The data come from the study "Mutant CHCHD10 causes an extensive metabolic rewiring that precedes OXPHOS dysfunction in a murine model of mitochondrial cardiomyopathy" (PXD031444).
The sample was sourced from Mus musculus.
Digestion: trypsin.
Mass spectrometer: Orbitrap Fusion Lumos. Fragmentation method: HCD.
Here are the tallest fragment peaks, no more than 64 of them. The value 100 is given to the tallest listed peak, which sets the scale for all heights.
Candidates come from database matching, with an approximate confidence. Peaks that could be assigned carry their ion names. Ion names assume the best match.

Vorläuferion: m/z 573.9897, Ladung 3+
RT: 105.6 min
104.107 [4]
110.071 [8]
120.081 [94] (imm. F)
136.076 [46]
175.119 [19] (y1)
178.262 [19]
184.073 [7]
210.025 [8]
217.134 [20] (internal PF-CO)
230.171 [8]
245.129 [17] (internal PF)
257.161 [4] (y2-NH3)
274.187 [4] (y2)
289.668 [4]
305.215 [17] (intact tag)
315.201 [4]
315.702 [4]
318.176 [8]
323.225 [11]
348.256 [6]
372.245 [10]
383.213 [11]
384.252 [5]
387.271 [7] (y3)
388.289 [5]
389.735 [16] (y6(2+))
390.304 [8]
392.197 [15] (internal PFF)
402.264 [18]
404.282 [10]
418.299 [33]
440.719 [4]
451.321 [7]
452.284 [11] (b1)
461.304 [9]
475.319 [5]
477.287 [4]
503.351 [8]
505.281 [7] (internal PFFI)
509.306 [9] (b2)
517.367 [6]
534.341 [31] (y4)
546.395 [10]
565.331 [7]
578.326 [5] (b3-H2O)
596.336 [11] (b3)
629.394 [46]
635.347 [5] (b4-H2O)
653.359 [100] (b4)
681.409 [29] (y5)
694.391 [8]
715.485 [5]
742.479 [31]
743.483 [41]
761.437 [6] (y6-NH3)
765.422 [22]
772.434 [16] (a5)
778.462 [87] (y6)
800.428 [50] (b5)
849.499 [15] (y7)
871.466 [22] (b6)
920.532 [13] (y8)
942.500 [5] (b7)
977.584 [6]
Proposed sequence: [TMTpro]-FGSGFAAPFFIVR
Confidence: 0.99
PTMs: a TMTpro tag on the N-terminus | Theoretical neutral mass: 1718.9469 Da | Bond coverage: 12 of 12 | Observed mass: 1718.947 Da | Peptide ends: one end was not made by the enzyme